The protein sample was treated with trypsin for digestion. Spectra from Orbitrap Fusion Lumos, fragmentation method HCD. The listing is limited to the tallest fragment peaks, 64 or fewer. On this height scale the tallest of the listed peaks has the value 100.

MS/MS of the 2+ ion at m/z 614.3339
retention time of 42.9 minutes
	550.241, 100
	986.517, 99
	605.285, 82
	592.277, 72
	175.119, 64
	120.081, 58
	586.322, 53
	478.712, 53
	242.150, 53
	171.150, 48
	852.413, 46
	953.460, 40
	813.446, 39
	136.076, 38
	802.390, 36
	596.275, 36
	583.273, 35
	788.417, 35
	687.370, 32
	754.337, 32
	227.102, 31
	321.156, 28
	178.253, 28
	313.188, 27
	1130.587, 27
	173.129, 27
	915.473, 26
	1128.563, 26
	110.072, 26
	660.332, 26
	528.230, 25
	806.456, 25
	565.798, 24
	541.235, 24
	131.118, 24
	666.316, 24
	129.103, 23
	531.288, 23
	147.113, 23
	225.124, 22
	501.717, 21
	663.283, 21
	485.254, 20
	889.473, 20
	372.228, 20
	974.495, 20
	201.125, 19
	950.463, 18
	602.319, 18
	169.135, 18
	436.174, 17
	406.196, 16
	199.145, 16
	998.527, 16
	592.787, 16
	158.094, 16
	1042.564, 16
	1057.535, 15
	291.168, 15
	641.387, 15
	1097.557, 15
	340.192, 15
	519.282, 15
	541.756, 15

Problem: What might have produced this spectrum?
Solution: IQALDTPDNLK
Estimated probability: 0.99

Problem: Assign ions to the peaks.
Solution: 986.517 (y_9), 586.322 (y_5), 242.150 (b_2), 802.390 (y_7), 687.370 (y_6), 313.188 (b_3), 915.473 (y_8), 129.103 (y_1-H2O), 147.113 (y_1), 225.124 (b_2-NH3), 485.254 (y_9-NH3++), 950.463 (b_9-H2O), 1097.557 (y_10-NH3)
Likely interfering peptide: AGFTSVM(ox)IDGSK [z=2] - 291.168 (y_3), 406.196 (y_4), 519.282 (y_5), 666.316 (y_6), 852.413 (y_8), 953.460 (y_9)